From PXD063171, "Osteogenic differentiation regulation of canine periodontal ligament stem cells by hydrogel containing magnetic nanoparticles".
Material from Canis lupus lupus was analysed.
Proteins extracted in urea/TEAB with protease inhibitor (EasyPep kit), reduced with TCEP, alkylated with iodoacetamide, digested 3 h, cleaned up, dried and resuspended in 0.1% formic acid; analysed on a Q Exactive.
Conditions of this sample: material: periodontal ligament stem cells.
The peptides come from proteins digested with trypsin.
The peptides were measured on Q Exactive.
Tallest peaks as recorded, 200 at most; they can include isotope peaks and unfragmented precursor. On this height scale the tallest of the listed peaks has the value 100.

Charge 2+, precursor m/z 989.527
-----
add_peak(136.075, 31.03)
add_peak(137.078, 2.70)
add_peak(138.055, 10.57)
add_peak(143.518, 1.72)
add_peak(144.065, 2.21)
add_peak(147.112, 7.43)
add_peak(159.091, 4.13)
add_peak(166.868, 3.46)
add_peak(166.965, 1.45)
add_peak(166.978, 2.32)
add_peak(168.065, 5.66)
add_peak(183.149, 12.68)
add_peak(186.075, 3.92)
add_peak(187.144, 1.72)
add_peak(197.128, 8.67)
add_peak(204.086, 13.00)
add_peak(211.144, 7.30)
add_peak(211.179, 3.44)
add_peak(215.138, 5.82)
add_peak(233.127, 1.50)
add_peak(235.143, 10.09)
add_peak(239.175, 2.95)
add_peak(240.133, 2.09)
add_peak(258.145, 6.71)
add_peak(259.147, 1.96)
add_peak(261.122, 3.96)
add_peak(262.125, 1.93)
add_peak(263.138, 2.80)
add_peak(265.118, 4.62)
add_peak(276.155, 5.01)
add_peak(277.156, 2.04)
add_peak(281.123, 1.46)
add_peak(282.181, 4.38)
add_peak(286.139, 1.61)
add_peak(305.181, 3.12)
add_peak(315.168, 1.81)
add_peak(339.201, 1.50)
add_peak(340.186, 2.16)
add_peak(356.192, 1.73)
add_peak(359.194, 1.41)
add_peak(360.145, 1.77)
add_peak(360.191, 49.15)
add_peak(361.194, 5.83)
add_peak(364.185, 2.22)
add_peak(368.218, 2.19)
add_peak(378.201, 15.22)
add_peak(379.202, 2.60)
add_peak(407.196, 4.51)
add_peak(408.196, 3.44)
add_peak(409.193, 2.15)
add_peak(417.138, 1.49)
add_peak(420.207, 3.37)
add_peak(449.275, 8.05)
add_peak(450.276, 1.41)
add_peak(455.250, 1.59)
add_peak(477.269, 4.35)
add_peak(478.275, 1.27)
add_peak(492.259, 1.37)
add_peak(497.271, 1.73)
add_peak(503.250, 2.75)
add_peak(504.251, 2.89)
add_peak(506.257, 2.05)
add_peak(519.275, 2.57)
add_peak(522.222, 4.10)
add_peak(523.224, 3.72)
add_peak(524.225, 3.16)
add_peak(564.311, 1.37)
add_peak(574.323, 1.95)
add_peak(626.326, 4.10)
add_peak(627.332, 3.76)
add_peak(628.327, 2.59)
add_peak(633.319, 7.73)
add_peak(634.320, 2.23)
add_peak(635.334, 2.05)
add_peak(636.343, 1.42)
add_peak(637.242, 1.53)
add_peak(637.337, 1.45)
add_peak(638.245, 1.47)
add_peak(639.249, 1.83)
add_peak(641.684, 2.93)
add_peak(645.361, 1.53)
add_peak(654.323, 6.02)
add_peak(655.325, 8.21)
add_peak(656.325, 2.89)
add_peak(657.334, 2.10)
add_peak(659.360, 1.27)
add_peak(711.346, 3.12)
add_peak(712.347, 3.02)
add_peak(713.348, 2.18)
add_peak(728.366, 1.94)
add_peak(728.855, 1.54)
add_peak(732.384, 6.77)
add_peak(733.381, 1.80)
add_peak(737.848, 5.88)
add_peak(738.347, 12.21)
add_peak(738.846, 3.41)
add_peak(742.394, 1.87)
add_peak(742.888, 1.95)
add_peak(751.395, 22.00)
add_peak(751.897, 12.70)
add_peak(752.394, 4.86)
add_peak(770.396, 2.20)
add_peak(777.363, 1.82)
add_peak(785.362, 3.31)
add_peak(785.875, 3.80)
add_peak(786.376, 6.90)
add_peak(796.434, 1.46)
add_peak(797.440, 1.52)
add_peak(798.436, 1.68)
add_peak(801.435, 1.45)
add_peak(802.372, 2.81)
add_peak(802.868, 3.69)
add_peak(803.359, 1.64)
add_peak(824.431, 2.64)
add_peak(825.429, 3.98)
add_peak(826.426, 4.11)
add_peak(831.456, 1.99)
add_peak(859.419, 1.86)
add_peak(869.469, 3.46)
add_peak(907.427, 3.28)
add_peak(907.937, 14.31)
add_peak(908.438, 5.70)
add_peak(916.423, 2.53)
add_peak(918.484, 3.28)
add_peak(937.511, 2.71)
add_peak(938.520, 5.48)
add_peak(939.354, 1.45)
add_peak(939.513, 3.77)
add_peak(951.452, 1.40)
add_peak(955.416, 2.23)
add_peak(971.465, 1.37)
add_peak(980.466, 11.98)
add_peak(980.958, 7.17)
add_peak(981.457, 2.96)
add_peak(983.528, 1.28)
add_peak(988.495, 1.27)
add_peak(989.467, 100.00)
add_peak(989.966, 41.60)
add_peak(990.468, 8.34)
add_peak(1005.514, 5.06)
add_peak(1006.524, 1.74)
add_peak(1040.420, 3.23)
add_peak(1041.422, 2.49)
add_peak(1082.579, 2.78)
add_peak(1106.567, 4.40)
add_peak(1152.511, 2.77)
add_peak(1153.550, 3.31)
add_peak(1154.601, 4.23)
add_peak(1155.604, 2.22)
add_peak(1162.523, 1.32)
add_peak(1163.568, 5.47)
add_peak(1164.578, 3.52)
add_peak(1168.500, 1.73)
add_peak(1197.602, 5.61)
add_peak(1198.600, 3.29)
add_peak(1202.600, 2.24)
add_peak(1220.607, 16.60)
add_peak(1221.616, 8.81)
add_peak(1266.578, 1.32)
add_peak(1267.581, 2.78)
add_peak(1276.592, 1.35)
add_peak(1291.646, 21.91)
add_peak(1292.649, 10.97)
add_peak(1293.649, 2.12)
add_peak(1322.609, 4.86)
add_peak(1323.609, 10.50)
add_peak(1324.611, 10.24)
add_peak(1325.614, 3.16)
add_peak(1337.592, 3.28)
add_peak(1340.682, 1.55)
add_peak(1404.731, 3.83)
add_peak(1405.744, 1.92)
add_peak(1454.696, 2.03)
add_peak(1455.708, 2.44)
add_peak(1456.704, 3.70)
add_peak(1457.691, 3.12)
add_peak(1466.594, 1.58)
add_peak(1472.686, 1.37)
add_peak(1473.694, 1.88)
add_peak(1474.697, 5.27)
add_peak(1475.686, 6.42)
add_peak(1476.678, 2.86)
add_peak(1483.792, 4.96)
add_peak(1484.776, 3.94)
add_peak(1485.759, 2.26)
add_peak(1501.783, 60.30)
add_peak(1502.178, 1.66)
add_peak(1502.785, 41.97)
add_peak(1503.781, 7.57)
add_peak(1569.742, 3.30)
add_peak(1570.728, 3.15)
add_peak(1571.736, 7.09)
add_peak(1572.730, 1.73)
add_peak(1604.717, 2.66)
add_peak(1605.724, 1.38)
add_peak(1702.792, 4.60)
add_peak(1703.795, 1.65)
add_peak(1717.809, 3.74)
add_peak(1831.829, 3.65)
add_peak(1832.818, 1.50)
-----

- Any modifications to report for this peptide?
  No.

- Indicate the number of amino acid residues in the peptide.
  The peptide is 20 residues long.

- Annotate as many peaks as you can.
  136.075 is imm Y; 137.078 is imm Y iso1; 147.112 is y1; 183.149 is int(PI-CO); 187.144 is a2; 197.128 is b2-H2O; 211.144 is int(PI); 215.138 is b2; 235.143 is int(YV-CO); 263.138 is int(YV); 265.118 is int(TY); 282.181 is int(PIA); 305.181 is y3; 339.201 is int(PIAG); 360.191 is b3-H2O; 361.194 is b3-H2O iso1; 364.185 is int(TYV); 378.201 is b3; 379.202 is b3 iso1; 420.207 is y4; 449.275 is a4; 450.276 is a4 iso1; 477.269 is b4; 478.275 is b4 iso1; 497.271 is int(PIAGGT); 519.275 is y5; 574.323 is b5; 633.319 is y6; 634.320 is y6 iso1; 732.384 is y7; 733.381 is y7 iso1; 742.394 is y16-H2O 2+; 742.888 is y16-NH3 2+; 751.395 is y16 2+; 751.897 is y16 2+ iso1; 752.394 is y16 2+ iso2; 831.456 is y8; 918.484 is y9; 1005.514 is y10; 1006.524 is y10 iso1; 1106.567 is y11; 1202.600 is y13-H2O; 1220.607 is y13; 1221.616 is y13 iso1; 1291.646 is y14; 1292.649 is y14 iso1; 1293.649 is y14 iso2; 1404.731 is y15; 1405.744 is y15 iso1; 1501.783 is y16; 1502.785 is y16 iso1; 1503.781 is y16 iso2

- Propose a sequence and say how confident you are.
  * ITYVPIAGGTSSVVNVDGTK, probability 99%

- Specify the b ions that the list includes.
  b2, b3, b4 and b5.

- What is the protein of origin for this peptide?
  Tenascin (TNC, A0A8I3NFV4), residues 1925 to 1944.

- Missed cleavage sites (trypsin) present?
  Zero.

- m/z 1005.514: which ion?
  At m/z 1005.514 the ion is y10, which denotes the last 10 residues (SSVVNVDGTK), charge 1+.